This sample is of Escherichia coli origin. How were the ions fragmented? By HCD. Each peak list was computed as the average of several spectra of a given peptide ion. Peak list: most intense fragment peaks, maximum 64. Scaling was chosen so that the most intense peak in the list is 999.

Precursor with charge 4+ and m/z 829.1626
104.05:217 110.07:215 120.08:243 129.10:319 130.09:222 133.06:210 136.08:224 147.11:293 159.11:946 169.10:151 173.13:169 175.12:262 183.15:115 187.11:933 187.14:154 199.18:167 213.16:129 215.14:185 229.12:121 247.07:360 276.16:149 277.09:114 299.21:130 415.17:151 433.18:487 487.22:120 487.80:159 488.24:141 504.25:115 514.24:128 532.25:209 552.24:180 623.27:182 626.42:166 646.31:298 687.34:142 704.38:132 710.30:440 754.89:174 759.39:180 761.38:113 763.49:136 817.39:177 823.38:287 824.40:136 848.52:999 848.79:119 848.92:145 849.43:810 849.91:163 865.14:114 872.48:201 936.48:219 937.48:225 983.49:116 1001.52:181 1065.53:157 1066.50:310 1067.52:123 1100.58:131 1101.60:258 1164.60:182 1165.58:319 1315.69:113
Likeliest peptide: M[Oxidation]SITKDQIIEAVAAMSVMDVVELISAM[Oxidation]EEK (prob. 0.45) / MSITKDQIIEAVAAMSVM[Oxidation]DVVELISAM[Oxidation]EEK (prob. 0.20) / MSITKDQIIEAVAAM[Oxidation]SVMDVVELISAM[Oxidation]EEK (prob. 0.20)
Protein match: Large ribosomal subunit protein bL12 (rplL, P0A7K2); Position in protein: 1-30
What each peak is for the leading candidate: 147.11 y1+ | 276.16 y2+ | 552.24 y4+ | 623.27 y5+ | 710.30 y6+ | 823.38 y7+ | 936.48 y8+ | 1065.53 y9+ | 1164.60 y10+ | 129.10 y1-H2O+ | 130.09 y1-NH3+ | 488.24 y4-CH4SO+ | 646.31 y6-CH4SO+ | 759.39 y7-CH4SO+ | 872.48 y8-CH4SO+ | 1001.52 y9-CH4SO+ | 1100.58 y10-CH4SO+ | 1066.50 b20-H2O++ | 104.05 imm. M | 937.48 y8+ isotope